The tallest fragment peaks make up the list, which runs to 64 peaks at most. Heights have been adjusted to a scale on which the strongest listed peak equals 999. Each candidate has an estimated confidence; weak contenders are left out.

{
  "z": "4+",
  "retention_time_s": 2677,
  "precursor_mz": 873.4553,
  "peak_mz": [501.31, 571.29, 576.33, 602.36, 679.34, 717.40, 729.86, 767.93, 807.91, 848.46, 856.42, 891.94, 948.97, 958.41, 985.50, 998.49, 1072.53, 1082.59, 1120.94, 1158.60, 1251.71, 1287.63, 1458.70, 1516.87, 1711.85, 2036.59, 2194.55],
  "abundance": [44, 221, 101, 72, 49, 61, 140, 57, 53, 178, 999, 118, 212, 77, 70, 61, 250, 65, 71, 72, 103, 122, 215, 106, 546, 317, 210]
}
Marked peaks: 501.31: y5, 602.36: y6, 717.40: y7, 985.50: y9, 1072.53: y10, 679.34: y13^2, 1458.70: y14, 729.86: y14^2, 807.91: y16^2, 1711.85: y17, 856.42: y17^2, 571.29: y17^3, 891.94: y18^2, 948.97: y19^2, 998.49: y20^2, 1082.59: y31^3
Ranking:
#1 MNPLVSLLHLYDVVNAPGVTADVSHMDTGAVVR [90%]
Precursor error: +4.9 ppm
Backbone bonds with an ion: 13 of 32
Observed mass: 3489.792 Da

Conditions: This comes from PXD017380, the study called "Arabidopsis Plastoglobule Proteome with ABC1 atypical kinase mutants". This sample is of Arabidopsis thaliana origin. Enzymatic digestion was performed using trypsin. For these measurements the instrument was Q Exactive.